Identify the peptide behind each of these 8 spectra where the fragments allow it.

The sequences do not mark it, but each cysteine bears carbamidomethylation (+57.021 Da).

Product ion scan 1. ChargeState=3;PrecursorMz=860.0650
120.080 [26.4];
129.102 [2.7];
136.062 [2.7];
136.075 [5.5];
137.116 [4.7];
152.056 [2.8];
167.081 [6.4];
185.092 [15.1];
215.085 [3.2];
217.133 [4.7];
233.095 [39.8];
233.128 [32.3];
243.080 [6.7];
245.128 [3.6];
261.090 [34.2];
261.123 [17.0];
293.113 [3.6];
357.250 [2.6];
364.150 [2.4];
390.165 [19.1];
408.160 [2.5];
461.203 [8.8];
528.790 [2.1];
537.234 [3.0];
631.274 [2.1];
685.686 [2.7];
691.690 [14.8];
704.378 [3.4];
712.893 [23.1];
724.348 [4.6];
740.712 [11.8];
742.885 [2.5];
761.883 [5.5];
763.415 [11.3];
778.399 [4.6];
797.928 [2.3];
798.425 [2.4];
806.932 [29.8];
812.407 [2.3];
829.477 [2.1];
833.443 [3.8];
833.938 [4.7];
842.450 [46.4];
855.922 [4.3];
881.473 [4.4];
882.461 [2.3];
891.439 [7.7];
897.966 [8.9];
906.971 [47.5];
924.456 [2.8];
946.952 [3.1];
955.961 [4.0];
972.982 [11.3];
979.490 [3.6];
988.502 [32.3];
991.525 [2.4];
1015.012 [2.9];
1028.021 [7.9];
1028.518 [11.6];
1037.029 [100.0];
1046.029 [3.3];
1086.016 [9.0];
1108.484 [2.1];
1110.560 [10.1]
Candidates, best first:
  EMFPYEASTPTGIS[Phospho]ASCRRPIK | uncertain, 55%
  EMFPYEASTPTGISAS[Phospho]CRRPIK | uncertain, 40%
Too few site-determining ions to place the modification firmly.
Assigned peaks (top candidate): immonium F = 120.080, y1-H2O = 129.102, immonium Y = 136.075, int. FP-CO = 217.133, a2 = 233.095, int. PY-CO = 233.128, b2-H2O = 243.080, int. FP = 245.128, b2 = 261.090, int. PY = 261.123, int. YE = 293.113, y3 = 357.250, int. YEA = 364.150, int. PYE = 390.165, b3 = 408.160, int. PYEA = 461.203, y9-H3PO4++ = 528.790, int. FPYE = 537.234, y13-H3PO4++ = 712.893, y19+++ = 724.348, y13++ = 761.883, y14-H3PO4++ = 763.415, y15-H3PO4++ = 806.932, y14++ = 812.407, y6 = 829.477, y16-H3PO4++ = 842.450, y15++ = 855.922, y16++ = 891.439, y17-H3PO4++ = 906.971, y17-H2O++ = 946.952, y17++ = 955.961, y18-H3PO4++ = 988.502, y19-H3PO4++ = 1037.029, y19++ = 1086.016, y20-H3PO4++ = 1110.560

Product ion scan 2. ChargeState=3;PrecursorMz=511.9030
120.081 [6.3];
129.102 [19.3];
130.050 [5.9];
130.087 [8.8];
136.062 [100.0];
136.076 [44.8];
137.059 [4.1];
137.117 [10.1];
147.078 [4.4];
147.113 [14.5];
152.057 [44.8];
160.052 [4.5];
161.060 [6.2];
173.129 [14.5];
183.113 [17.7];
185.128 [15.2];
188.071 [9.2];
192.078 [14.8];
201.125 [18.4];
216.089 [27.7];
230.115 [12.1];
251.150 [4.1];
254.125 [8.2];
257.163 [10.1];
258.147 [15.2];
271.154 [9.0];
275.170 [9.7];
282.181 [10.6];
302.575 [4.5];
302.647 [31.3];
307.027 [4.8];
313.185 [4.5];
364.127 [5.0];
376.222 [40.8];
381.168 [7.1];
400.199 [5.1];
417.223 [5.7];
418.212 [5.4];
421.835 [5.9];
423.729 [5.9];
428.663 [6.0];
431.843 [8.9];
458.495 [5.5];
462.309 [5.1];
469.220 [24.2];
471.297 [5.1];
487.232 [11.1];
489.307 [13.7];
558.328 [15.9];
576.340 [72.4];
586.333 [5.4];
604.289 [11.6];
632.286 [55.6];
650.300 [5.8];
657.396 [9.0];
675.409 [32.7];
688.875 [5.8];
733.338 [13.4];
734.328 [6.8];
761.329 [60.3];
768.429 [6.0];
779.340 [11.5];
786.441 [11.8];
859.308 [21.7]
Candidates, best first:
  NRES[Phospho]YEVSLTQK | secure, 98%
Assigned peaks: y1-H2O = 129.102, y1-NH3 = 130.087, y1 = 147.113, int. SL-CO = 173.129, int. SL-H2O = 183.113, int. SL = 201.125, int. TQ = 230.115, b2-NH3 = 254.125, y2-H2O = 257.163, y2-NH3 = 258.147, b2 = 271.154, y2 = 275.170, y3 = 376.222, b6-H3PO4++ = 381.168, b3 = 400.199, b4-H3PO4 = 469.220, y4-H2O = 471.297, y4 = 489.307, y5-H2O = 558.328, y5 = 576.340, y10++ = 632.286, y6-H2O = 657.396, y6 = 675.409, b6-H3PO4 = 761.329, y7-H2O = 786.441, b6 = 859.308

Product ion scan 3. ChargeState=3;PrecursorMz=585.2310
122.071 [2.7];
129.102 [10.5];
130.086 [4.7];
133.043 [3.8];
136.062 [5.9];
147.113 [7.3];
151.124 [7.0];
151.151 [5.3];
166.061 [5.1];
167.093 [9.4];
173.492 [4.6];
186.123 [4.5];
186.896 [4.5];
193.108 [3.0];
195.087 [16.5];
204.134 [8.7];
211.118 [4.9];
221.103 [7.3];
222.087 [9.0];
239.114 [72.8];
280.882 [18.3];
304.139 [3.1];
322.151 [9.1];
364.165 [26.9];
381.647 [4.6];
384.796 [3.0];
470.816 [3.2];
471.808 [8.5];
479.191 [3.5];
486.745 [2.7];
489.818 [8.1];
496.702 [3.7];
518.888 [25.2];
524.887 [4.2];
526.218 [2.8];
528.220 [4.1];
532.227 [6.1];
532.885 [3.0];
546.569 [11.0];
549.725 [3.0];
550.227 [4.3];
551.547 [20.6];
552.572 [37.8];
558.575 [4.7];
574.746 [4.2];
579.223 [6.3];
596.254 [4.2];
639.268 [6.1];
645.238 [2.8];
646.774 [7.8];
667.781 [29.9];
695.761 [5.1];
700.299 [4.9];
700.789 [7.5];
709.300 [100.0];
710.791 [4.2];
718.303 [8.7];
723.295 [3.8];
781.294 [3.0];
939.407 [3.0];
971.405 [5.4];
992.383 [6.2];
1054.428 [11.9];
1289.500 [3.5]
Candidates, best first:
  THT[Phospho]GERPNACADCGK | probable, 95%
Assigned peaks: y1-H2O = 129.102, y1-NH3 = 130.086, immonium C(cam) = 133.043, y1 = 147.113, y2-H2O = 186.123, y2 = 204.134, a2 = 211.118, b2-H2O = 221.103, b2 = 239.114, b3-H3PO4 = 322.151, y3 = 364.165, b6++ = 381.647, y4 = 479.191, y9++ = 496.702, y5 = 550.227, y14+++ = 551.547, precursor-H3PO4+++ = 552.572, y10++ = 574.746, precursor-H2O+++ = 579.223, y11++ = 639.268, b12-H3PO4++ = 646.774, y12++ = 667.781, b12++ = 695.761, y13-H3PO4++ = 709.300, y7 = 781.294, y9 = 992.383

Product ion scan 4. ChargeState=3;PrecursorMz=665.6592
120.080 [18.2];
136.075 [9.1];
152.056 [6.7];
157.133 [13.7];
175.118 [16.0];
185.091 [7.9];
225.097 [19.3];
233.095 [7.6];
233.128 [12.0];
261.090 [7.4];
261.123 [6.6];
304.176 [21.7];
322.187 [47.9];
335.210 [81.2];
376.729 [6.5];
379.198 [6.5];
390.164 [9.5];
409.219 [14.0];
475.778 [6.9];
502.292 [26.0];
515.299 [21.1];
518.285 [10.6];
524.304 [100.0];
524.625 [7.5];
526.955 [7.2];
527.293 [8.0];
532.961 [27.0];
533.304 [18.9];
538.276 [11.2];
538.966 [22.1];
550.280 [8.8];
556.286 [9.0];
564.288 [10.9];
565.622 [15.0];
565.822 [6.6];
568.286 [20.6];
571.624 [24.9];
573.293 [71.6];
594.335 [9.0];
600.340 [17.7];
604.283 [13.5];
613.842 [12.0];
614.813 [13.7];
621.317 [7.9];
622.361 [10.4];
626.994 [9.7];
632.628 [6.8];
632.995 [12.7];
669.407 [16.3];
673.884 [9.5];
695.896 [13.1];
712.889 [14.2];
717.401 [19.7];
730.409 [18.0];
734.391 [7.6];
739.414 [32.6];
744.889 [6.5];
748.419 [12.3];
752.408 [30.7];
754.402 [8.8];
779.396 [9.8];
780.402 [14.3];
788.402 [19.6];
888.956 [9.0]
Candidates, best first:
  ALHSFIT[Phospho]PPTT[Phospho]PQLRR | probable, 95%
Assigned peaks: immonium F = 120.080, a2 = 157.133, y1 = 175.118, int. HS = 225.097, b3-H2O = 304.176, b3 = 322.187, y5++ = 335.210, y6-H3PO4++ = 376.729, b4 = 409.219, y8-H3PO4++ = 475.778, b5-H2O = 538.276, b5 = 556.286, y14+++ = 604.283, precursor-H3PO4+++ = 632.995, y5 = 669.407, y12-H3PO4++ = 744.889, b7-H3PO4 = 752.408, y13-H3PO4++ = 788.402

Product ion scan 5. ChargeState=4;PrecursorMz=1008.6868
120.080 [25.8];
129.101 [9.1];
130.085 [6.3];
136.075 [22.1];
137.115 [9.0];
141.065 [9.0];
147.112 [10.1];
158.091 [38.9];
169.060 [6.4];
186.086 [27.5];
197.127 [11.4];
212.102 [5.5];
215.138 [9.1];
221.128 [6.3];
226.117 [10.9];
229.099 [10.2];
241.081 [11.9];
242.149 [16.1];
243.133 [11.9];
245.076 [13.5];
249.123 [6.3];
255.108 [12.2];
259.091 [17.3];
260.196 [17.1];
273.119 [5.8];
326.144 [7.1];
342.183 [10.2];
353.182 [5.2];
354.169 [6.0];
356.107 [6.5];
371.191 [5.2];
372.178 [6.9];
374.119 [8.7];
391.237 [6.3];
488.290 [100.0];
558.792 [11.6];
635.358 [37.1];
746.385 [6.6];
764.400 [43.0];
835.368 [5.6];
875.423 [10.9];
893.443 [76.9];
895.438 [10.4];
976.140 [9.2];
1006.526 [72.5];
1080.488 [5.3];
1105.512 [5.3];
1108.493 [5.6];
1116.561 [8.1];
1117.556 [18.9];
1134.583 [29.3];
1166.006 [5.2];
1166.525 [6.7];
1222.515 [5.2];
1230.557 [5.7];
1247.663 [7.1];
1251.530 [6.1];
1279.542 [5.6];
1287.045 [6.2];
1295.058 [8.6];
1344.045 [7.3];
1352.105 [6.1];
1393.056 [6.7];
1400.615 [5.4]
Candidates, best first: no reliable match

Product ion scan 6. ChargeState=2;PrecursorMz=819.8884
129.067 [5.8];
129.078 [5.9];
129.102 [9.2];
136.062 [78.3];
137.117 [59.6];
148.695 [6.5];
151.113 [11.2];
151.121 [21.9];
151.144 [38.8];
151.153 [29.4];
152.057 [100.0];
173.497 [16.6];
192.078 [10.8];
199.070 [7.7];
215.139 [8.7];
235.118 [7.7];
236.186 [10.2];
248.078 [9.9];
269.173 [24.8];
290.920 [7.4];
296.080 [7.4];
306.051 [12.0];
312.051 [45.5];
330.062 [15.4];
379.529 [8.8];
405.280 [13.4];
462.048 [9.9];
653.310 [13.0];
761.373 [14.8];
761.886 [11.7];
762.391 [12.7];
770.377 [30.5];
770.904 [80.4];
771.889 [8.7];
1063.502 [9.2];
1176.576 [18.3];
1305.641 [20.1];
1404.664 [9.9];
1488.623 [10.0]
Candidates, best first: none found

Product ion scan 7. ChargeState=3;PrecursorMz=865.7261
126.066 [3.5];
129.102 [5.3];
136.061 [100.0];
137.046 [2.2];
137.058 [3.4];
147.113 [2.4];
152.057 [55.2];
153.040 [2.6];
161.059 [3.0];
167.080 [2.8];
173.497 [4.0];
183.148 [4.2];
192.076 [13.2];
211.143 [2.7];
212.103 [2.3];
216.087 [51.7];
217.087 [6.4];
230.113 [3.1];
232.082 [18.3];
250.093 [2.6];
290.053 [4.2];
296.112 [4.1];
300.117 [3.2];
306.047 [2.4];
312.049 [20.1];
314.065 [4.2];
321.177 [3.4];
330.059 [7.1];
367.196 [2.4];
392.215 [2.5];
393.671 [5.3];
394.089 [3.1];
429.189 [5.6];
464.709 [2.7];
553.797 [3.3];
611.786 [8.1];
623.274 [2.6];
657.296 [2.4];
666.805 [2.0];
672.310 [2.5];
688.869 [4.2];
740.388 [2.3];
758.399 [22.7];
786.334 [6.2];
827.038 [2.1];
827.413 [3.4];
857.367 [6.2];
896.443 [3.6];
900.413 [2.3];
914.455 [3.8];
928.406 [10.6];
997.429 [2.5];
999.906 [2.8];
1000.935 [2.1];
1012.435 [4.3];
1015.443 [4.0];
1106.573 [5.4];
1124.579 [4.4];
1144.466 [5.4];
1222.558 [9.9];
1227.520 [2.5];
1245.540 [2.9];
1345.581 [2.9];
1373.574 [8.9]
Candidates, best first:
  RDGEAQEAASETQPLSS[Phospho]PPTAASSK | probable, 85%
  RDGEAQEAASETQPLS[Phospho]SPPTAASSK | outside chance, 15%
Too few site-determining ions to place the modification firmly.
Assigned peaks (top candidate): y1-H2O = 129.102, y1 = 147.113, int. AAS-H2O = 212.103, int. AAS = 230.113, y3 = 321.177, int. PPTA = 367.196, y4 = 392.215, b7++ = 393.671, b8++ = 429.189, b9++ = 464.709, y12++ = 611.786, b12++ = 623.274, b6 = 657.296, y13-H2O++ = 666.805, y8-H2O = 740.388, y8 = 758.399, b7 = 786.334, y9-H3PO4 = 827.413, b8 = 857.367, a9 = 900.413, y10-H3PO4 = 914.455, b9 = 928.406, b10-H2O = 997.429, y10 = 1012.435, b10 = 1015.443, y12-H3PO4 = 1124.579, b11 = 1144.466, y12 = 1222.558, b12-H2O = 1227.520, b12 = 1245.540, a13 = 1345.581, b13 = 1373.574

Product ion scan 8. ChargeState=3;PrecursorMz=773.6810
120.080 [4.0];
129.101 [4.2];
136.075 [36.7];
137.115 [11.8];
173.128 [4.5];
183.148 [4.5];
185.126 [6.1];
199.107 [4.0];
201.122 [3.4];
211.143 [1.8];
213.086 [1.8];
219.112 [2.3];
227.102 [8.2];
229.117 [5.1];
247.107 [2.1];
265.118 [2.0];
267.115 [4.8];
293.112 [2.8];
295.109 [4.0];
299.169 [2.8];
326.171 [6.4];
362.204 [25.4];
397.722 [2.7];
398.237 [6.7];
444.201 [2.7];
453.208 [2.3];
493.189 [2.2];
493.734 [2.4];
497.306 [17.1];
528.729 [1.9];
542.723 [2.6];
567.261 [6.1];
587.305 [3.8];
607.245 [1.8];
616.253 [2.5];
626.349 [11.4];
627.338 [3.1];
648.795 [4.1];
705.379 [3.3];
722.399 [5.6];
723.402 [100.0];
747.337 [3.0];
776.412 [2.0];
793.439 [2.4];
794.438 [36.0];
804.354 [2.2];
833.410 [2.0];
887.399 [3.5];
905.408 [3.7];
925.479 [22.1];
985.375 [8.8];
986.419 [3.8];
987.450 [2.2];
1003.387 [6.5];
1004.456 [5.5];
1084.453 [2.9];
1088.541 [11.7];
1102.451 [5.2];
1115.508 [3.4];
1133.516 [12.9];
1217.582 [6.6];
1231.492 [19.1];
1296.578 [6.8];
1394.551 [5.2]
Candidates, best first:
  K[Label:13C(6)15N(2)]AYS[Phospho]FCGTVEYMAPEVVNR[Label:13C(6)15N(4)] | secure, 99%
Assigned peaks: immonium F = 120.080, immonium Y = 136.075, int. TV-CO = 173.128, y1 = 185.126, int. PE-CO = 199.107, int. TV = 201.122, int. PE = 227.102, int. VE = 229.117, int. EY-CO = 265.118, int. YM-CO = 267.115, int. EY = 293.112, int. YM = 295.109, y2 = 299.169, int. PEV = 326.171, y6++ = 362.204, y7++ = 397.722, y3 = 398.237, b8-H3PO4++ = 453.208, b8-H2O++ = 493.189, y4 = 497.306, b9-H2O++ = 542.723, b10-H3PO4++ = 567.261, b5-H3PO4 = 587.305, b10-H2O++ = 607.245, b10++ = 616.253, y5 = 626.349, b11-H3PO4++ = 648.795, y6 = 723.402, b6-H3PO4 = 747.337, y7 = 794.438, b7-H3PO4 = 804.354, b8-H3PO4 = 905.408, y8 = 925.479, b8-H2O = 985.375, b8 = 1003.387, y9 = 1088.541, b9 = 1102.451, b10-H3PO4 = 1133.516, y10 = 1217.582, b10 = 1231.492, b11-H3PO4 = 1296.578, b11 = 1394.551

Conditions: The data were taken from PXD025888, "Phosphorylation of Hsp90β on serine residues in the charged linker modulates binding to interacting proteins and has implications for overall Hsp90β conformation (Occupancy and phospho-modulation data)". Sample from Homo sapiens. Acquisition instrument: Orbitrap Fusion.